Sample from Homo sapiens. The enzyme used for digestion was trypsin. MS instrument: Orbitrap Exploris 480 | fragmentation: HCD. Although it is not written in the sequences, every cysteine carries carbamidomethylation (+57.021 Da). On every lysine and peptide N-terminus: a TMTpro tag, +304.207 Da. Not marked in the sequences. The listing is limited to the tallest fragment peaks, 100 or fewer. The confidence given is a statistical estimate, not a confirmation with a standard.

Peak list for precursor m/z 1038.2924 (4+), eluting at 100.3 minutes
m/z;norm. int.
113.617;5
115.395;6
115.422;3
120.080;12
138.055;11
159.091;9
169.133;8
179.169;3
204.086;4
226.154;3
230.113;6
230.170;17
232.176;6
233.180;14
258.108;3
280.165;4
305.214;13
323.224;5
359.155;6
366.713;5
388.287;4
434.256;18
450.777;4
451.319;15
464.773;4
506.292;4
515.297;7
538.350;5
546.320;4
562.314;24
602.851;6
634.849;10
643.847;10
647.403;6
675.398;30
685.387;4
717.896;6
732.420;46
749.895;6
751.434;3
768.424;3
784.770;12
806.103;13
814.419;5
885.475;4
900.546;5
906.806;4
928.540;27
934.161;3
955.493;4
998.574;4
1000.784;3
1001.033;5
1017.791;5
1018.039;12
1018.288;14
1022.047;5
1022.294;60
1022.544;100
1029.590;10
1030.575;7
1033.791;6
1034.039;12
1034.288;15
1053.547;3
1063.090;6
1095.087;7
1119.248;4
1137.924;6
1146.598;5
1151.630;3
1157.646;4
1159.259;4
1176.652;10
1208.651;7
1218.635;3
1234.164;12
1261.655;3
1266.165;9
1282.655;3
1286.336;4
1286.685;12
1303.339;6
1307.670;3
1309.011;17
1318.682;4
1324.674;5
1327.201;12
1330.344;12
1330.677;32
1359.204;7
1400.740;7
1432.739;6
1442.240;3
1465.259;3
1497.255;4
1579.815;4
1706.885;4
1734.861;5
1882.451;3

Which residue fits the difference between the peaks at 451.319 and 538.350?
gap=87.031; residue=serine (S); residue mass=87.032

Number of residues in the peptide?
The peptide has 27 residues.

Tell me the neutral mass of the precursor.
Subtract 1.00728 from the m/z and multiply the result by 4: 4149.140 Da.

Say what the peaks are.
1022.544 → precursor-CH4SO++++ 13C
1022.294 → precursor-CH4SO++++
732.420 → b4+
675.398 → b3+
928.540 → b6+
562.314 → b2+
434.256 → b1+
451.319 → y1+
1034.288 → precursor-NH3++++ 13C
305.214 → cleaved tag
806.103 → y15+++
1034.039 → precursor-NH3++++
1327.201 → y17-CH4SO++
120.080 → F immonium
1234.164 → y16-CH4SO++
1286.685 → b9+
634.849 → y8++
1029.590 → b7+
1176.652 → y15-CH4SO++
159.091 → W immonium
1266.165 → y16++
1208.651 → y15++
1030.575 → y12++
1400.740 → y18-CH4SO++
1359.204 → y17++
1095.087 → y13++
359.155 → int. TQE
749.895 → y10++
602.851 → y8-CH4SO++
717.896 → y10-CH4SO++
1063.090 → y13-CH4SO++
1432.739 → y18++
647.403 → a3+
1033.791 → precursor-H2O++++
900.546 → a6+
1734.861 → b12+
538.350 → y2+
1022.047 → y12-NH3++
998.574 → y12-CH4SO++
1159.259 → y24+++
1497.255 → y19++
1157.646 → b8+
685.387 → y3+
955.493 → y18+++
1151.630 → y14++
1465.259 → y19-CH4SO++

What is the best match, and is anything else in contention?
EQLGPVTQEFWDNLEKETEGLRQEM(+15.99)SK - 0.99

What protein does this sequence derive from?
Apolipoprotein A-I (APOA1, P02647), residues 86 to 112.

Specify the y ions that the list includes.
y1, y2, y3, y8, y10, y12, y13, y14, y15, y16, y17, y18, y19 and y24.

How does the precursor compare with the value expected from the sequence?
A theoretical m/z of 1038.2950 puts the error at -2.5 ppm.